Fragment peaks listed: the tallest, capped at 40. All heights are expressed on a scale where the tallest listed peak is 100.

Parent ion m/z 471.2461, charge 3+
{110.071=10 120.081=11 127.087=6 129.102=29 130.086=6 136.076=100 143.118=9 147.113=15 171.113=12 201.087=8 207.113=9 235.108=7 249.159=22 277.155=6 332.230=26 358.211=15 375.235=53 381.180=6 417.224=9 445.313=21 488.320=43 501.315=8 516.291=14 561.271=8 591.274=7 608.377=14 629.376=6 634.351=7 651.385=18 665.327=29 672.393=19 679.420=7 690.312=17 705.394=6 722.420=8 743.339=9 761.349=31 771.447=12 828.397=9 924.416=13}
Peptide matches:
#1 MKETAEAYLGK[Carbamyl]K - highly likely
Modified residues: carbamylation on K11
Chemical formula: C61H102N16O20S
Calculated monoisotopic mass: 1410.7177 Da
Mass error: -0.9 ppm
Explained intensity: 69%
Bond coverage: 6 of 11
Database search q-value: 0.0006
Source protein: Endoplasmic reticulum chaperone BiP (HSPA5, P11021)
Species: Homo sapiens
Measured neutral mass: 1410.716 Da
Order not fixed by the main ion series: M1-A5, G10-K11
Assigned peaks: 147.113 -> y1; 375.235 -> y3; 488.320 -> y4; 651.385 -> y5; 722.420 -> y6; 561.271 -> b5; 690.312 -> b6; 761.349 -> b7; 381.180 -> b7(2+); 924.416 -> b8; 129.102 -> y1-H2O; 130.086 -> y1-NH3; 358.211 -> y3-NH3; 634.351 -> y5-NH3; 705.394 -> y6-NH3; 743.339 -> b7-H2O; 143.118 -> int LG-CO; 171.113 -> int LG; 201.087 -> int AE; 207.113 -> int AY-CO; 235.108 -> int AY; 249.159 -> int YL-CO; 277.155 -> int YL; 136.076 -> immonium Y

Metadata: Derived from Homo sapiens. enzyme=trypsin. Instrument: Orbitrap Exploris 480, HCD.